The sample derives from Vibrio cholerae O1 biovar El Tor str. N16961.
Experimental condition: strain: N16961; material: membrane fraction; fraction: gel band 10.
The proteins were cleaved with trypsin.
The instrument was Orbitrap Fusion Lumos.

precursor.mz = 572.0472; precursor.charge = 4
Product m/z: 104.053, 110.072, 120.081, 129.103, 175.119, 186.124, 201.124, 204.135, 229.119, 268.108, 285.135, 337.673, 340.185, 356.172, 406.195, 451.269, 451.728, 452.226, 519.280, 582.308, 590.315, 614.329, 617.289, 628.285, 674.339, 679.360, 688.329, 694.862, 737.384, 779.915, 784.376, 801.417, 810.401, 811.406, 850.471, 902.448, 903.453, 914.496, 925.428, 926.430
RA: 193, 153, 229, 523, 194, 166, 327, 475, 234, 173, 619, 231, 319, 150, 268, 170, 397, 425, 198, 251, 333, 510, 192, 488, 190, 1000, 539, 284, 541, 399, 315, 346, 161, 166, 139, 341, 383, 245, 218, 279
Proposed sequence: FHAGTNVGIGKDHTLFALSDGK
Match confidence: 0.99
Other contenders: none in contention
Modified residues: none
Calculated mass: 2284.1600 Da
Share of listed intensity explained: 41%
Backbone bonds with an ion: 12 of 21
Order not fixed by the main ion series: F1-H2, G4-N6, G10-T14, S19-D20, G21-K22
Assigned peaks: y2 204.135, y4 406.195, y5 519.280, y6 590.315, y7 737.384, y8 850.471, y13++ 694.862, y15++ 779.915, b2 285.135, b3 356.172, b6 628.285, b8 784.376, y1-H2O 129.103, y2-H2O 186.124, imm H 110.072, imm F 120.081